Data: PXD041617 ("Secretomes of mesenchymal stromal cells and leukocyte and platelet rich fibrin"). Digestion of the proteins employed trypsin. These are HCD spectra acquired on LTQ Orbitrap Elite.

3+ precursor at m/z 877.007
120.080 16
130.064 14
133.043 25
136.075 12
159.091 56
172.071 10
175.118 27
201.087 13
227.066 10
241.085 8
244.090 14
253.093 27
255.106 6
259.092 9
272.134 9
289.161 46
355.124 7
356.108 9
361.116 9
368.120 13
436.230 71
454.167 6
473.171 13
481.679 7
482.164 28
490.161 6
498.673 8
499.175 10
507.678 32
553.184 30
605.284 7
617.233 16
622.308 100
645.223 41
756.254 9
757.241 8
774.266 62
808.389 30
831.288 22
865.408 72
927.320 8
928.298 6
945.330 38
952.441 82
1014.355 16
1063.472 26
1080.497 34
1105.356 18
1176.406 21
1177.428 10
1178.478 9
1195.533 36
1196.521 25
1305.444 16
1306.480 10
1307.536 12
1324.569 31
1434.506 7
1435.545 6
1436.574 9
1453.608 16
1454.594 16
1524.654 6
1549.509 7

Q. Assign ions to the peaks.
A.
175.12  y1 +R
289.16  y2 +N
436.23  y3 +F
622.31  y4 +W
808.39  y5 +W
865.41  y6 +G
952.44  y7 +S
1080.50  y8 +Q
1195.53  y9 +D
1324.57  y10 +E
1453.61  y11 +E
1524.65  y12 +A
253.09  b2 +DH
368.12  b3 +D
482.16  b4 +N
645.22  b5 +Y
774.27  b6 +E
831.29  b7 +G
945.33  b8 +N
473.17  b8²⁺
1105.36  b9 +C[Carbamidomethyl]
553.18  b9²⁺
1176.41  b10 +A
1305.44  b11 +E
1549.51  b13 +ED
272.13  y2-NH3
605.28  y4-NH3
1063.47  y8-NH3
1307.54  y10-NH3
1436.57  y11-NH3
756.25  b6-H2O
757.24  b6-NH3
927.32  b8-H2O
928.30  b8-NH3
454.17  a4
617.23  a5
172.07  GN internal
201.09  AE internal
244.09  DQ internal
259.09  EE internal
361.12  C[Carbamidomethyl]AE internal
490.16  C[Carbamidomethyl]AEE internal
120.08  F immonium
133.04  C(cam) immonium
136.08  Y immonium
159.09  W immonium

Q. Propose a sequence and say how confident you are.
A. DHDNYEGNC[Carbamidomethyl]AEEDQSGWWFNR
Posterior probability: 98%

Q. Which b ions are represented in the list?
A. b2, b3, b4, b5, b6, b7, b8, b9, b10, b11 and b13.

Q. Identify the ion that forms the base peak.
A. Ion y4 is the peak at m/z 622.308: the last 4 residues (WFNR), charge 1+.